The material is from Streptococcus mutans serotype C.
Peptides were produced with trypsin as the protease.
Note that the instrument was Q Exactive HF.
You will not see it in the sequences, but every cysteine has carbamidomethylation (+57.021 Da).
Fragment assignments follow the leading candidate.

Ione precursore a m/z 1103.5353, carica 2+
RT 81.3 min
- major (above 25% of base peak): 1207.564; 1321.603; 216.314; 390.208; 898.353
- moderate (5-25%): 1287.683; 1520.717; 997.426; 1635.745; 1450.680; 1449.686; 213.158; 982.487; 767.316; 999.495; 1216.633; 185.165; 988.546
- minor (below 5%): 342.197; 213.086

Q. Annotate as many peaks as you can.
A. a2 at 185.165 | b2 at 213.158 | b3 at 342.197 | y4 at 390.208 | y7 at 767.316 | y8 at 898.353 | b9-NH3 at 982.487 | y9 at 997.426 | b9 at 999.495 | y11 at 1207.564 | y12 at 1321.603 | y13 at 1449.686 | y13 isotope at 1450.680 | y14 at 1520.717 | y15 at 1635.745

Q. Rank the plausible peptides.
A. LVETQDAKNPIVMMMDSGAR (very strong)

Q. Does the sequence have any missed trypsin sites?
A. Yes; the enzyme missed 1, after K8.

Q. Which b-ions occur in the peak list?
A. b2, b3 and b9.

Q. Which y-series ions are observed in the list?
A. y4, y7, y8, y9, y11, y12, y13, y14 and y15.

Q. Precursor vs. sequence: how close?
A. The theoretical value, m/z 1103.5369, yields a relative error of -1.4 ppm.